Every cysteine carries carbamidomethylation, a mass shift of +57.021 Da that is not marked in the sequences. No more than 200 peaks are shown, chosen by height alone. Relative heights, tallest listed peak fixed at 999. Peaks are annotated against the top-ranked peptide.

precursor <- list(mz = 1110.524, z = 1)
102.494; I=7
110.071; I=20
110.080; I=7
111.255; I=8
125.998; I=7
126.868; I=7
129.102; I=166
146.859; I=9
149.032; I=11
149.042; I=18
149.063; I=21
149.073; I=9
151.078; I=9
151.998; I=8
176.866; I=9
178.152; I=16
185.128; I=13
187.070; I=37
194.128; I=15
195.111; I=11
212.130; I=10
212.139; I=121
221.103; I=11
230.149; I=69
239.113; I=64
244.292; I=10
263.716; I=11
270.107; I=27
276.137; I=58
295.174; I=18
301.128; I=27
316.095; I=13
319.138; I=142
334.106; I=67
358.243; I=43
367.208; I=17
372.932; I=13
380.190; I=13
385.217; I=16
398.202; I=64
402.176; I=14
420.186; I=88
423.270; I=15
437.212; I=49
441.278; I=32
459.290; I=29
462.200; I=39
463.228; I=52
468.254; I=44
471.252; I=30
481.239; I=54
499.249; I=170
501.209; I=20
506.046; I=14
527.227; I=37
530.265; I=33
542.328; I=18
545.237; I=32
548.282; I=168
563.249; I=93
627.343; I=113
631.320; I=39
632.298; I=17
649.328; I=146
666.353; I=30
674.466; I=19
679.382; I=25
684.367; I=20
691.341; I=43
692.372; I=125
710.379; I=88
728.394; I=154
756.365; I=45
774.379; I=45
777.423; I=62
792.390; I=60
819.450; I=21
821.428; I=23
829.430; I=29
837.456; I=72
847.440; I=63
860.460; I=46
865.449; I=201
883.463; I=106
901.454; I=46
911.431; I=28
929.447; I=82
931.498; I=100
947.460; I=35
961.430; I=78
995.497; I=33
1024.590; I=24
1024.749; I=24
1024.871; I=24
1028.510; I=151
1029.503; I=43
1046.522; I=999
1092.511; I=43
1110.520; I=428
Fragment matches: 1046.522 precursor-CH4SO, 1110.520 precursor, 865.449 b8-CH4SO, 499.249 b5-CH4SO, 548.282 y4, 728.394 b7-CH4SO, 649.328 y5, 319.138 y2, 627.343 b6-CH4SO, 931.498 y8-CH4SO, 563.249 b5, 420.186 y3, 929.447 b8, 334.106 b3, 398.202 b4-CH4SO, 777.423 y6, 792.390 b7, 901.454 a8, 860.460 y7-CH4SO, 774.379 b7-H2O, 468.254 TKTH internal, 691.341 b6, 1092.511 precursor-H2O, 358.243 KTK internal, 631.320 y5-H2O, 462.200 b4, 187.070 b2, 995.497 y8, 530.265 y4-H2O, 545.237 b5-H2O, 459.290 KTKT internal, 911.431 b8-H2O, 270.107 b3-CH4SO, 301.128 y2-H2O, 110.071 H immonium, 367.208 KTH internal, 632.298 y5-NH3, 402.176 y3-H2O
Candidates, best first:
* DAM[Oxidation]KTKTHY (very high, 99%)
Modified residues: oxidation on M3; Molecular formula: C47H75N13O16S; Bonds covered: 8 of 8; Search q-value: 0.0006; Precursor neutral mass: 1109.517 Da

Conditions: Conditions of this sample: organism: Homo sapiens infected with Mycobacterium bovis BCG; strain: THP-1; material: macrophage-like cells (PMA-differentiated); treatment: infection with BCG-GFP; extract: HLA class I-bound peptides (W6/32 immunoprecipitation); fraction: pooled even HPLC fractions. The peptides went into the measurement without being digested by a protease. The experiment used Orbitrap Fusion Lumos as its mass spectrometer.